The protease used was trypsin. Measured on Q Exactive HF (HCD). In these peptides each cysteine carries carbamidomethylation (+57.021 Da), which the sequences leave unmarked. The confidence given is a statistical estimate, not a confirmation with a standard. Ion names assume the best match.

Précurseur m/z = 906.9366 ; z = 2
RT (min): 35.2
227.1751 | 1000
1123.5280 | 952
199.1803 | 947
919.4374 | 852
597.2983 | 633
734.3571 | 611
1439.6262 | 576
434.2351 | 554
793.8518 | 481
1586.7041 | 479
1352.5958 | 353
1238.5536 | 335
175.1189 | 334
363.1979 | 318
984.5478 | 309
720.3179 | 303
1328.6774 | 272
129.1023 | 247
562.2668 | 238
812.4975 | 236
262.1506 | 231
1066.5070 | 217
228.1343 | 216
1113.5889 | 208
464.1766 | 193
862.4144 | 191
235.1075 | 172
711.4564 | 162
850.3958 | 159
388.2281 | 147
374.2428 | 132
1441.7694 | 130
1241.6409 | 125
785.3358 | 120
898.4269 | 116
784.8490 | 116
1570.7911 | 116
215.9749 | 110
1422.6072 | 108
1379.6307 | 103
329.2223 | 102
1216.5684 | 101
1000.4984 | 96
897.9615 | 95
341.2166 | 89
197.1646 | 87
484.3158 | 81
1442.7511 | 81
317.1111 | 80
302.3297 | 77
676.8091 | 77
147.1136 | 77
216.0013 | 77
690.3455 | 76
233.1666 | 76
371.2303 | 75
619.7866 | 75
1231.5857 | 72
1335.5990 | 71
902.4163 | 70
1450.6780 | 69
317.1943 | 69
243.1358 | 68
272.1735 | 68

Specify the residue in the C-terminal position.
Arginine (R)

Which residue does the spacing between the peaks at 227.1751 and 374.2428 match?
A gap of 147.0677 fits phenylalanine (F), residue mass 147.0684.

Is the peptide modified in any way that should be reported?
No reportable modification.

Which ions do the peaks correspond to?
y1 +R (175.1189) | y2 +S (262.1506) | y3 +T (363.1979) | y4 +A (434.2351) | y5 +Y (597.2983) | y6 +H (734.3571) | y7 +Q (862.4144) | y8 +G (919.4374) | y9 +F (1066.5070) | y10 +G (1123.5280) | y10++ (562.2668) | y11 +D (1238.5536) | y11++ (619.7866) | y12 +N (1352.5958) | y13 +S (1439.6262) | y13++ (720.3179) | y14 +F (1586.7041) | y14++ (793.8518) | y15++ +L (850.3958) | b2 +IL (227.1751) | b3 +F (374.2428) | b6 +SND (690.3455) | b11 (1216.5684) | b12 +Y (1379.6307) | b13 +A (1450.6780) | y8-NH3 (902.4163) | y13-NH3 (1422.6072) | y14-H2O++ (784.8490) | y14-NH3++ (785.3358) | a2 (199.1803) | precursor-NH3++ (898.4269) | int FS (235.1075) | int SND (317.1111) | int FSND (464.1766)

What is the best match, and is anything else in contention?
1. ILFSNDGFGQHYATSR, 99%
Probable co-eluting peptide: KIELSQEGDTPLIAAAR (2+, m/z 906.50): y3 (317.1943) | b3 (371.2303) | y4 (388.2281) | b4 (484.3158) | y8 (812.4975) | y10 (984.5478) | b9 (1000.4984) | y11 (1113.5889) | y12 (1241.6409) | y13 (1328.6774) | y14 (1441.7694)